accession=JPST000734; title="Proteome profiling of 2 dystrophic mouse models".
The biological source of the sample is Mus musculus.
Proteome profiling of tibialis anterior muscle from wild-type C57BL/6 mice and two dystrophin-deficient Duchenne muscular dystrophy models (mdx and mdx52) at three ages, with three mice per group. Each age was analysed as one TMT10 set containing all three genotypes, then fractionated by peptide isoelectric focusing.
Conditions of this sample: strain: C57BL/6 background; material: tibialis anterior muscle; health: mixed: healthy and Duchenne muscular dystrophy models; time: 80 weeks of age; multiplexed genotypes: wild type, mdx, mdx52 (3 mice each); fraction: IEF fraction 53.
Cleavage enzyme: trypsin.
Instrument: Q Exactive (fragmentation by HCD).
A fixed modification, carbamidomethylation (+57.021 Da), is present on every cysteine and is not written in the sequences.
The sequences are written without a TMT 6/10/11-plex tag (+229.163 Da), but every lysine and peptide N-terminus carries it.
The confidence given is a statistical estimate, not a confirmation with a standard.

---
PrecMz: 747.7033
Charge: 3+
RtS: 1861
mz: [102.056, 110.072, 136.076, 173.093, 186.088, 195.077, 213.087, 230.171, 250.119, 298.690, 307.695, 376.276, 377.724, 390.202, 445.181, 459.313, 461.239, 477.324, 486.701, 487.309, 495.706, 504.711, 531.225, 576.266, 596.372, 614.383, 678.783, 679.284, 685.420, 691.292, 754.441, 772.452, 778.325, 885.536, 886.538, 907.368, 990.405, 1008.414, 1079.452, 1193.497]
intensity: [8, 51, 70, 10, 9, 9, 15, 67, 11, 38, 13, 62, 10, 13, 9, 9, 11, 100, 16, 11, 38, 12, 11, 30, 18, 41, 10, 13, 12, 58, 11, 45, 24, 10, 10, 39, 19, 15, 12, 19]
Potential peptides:
* CADDSETANYISAHTK - 99%
Mods: only the fixed ones
Elemental formula: C88[13C]8H151N23[15N]2O34S
Theoretical neutral mass: 2240.0785 Da
Intensity explained: 84%
Bonds covered: 15 of 15
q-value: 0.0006
Protein match: E3 ubiquitin-protein ligase ARIH2 (Arih2, Q9Z1K6)
Protein's organism: Mus musculus
Neutral mass: 2240.088 Da
Residues whose order the peaks leave open: none
Ions assigned:
* 102.06 = immonium E
* 110.07 = immonium H
* 136.08 = immonium Y
* 173.09 = int. TA
* 186.09 = int. AN
* 230.17 = whole tag
* 298.69 = y3-H2O²⁺
* 307.70 = y3²⁺
* 376.28 = y1
* 377.72 = y5-H2O²⁺
* 390.20 = b1
* 459.31 = y2-H2O
* 461.24 = b2
* 477.32 = y2
* 576.27 = b3
* 596.37 = y3-H2O
* 614.38 = y3
* 685.42 = y4
* 691.29 = b4
* 754.44 = y5-H2O
* 772.45 = y5
* 778.33 = b5
* 885.54 = y6
* 886.54 = y6+i
* 907.37 = b6
* 990.41 = b7-H2O
* 1008.41 = b7
* 1079.45 = b8
* 1193.50 = b9